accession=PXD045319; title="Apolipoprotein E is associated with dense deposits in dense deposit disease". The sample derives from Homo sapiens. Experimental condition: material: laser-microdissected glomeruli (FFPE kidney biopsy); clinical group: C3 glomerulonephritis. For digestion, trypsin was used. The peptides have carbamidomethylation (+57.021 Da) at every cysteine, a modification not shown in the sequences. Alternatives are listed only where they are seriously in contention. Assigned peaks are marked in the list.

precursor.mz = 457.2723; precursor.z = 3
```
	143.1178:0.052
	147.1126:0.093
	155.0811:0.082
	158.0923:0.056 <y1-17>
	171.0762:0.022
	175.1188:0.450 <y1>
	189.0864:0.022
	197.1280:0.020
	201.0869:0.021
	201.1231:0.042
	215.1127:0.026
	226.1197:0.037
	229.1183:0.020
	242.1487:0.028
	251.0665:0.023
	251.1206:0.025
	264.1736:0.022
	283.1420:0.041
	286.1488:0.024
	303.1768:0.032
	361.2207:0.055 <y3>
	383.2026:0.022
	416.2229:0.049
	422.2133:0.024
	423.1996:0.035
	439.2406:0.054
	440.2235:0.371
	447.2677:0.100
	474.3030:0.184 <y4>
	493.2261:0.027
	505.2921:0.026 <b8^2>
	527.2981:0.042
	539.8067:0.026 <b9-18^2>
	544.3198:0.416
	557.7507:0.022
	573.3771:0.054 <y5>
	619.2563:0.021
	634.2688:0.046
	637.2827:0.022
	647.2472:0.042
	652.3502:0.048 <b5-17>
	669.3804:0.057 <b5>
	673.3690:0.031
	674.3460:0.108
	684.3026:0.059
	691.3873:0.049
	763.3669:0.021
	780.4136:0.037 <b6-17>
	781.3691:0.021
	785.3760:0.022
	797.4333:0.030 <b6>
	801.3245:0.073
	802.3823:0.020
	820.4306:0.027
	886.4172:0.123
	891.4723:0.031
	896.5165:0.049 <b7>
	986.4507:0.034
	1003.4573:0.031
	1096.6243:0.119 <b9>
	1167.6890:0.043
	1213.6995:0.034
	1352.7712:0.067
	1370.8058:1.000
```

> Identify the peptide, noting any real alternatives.
1) LRRENQVLSVR (0.99)
Probable second peptide in the scan: ESSSHHPGIAEFPSRGK, 4+, precursor 456.48. Ions: 147.11 -> y1 | 447.27 -> y4 | 544.32 -> y5 | 691.39 -> y6 | 820.43 -> y7 | 891.47 -> y8 | 1003.46 -> b10